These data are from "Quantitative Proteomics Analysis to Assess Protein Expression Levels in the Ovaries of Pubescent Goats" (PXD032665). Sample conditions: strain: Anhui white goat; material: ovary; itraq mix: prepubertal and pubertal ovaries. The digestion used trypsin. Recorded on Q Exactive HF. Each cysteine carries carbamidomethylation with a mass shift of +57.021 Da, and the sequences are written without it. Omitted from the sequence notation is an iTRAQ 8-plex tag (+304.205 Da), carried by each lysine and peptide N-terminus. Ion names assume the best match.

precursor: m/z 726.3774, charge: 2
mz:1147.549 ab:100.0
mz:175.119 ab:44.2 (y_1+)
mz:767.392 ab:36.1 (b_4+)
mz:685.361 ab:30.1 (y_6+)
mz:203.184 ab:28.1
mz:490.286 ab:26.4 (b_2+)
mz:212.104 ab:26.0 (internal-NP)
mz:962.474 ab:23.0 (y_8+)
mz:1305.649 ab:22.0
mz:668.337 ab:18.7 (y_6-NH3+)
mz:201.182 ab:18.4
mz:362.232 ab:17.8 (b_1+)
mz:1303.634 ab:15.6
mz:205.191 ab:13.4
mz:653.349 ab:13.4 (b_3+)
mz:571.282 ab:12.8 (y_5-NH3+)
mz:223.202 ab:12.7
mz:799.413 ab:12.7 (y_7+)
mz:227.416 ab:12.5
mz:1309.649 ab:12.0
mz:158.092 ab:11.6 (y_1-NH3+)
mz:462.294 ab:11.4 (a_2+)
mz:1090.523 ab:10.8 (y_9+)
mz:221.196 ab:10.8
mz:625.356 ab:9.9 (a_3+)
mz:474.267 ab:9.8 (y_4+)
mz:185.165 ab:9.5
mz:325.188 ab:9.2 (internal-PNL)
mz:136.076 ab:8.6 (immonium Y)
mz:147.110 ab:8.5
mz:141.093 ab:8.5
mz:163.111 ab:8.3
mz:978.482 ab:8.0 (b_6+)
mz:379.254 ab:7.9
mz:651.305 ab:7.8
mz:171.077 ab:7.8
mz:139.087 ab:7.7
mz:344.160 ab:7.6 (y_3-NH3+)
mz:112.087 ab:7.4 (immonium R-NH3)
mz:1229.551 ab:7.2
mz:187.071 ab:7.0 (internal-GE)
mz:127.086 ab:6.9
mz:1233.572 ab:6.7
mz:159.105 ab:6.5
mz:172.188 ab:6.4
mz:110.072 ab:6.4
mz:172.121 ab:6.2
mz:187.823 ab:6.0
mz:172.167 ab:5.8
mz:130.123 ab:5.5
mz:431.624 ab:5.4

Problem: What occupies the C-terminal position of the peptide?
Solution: Arginine, symbol R.

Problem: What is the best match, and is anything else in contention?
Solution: GQYNPNLGER (99%)

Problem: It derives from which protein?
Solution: CCHC-type domain-containing protein (A0A8C2NCT0), residues 115 to 124.

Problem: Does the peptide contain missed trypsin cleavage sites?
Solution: No.

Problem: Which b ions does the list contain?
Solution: b1, b2, b3, b4 and b6.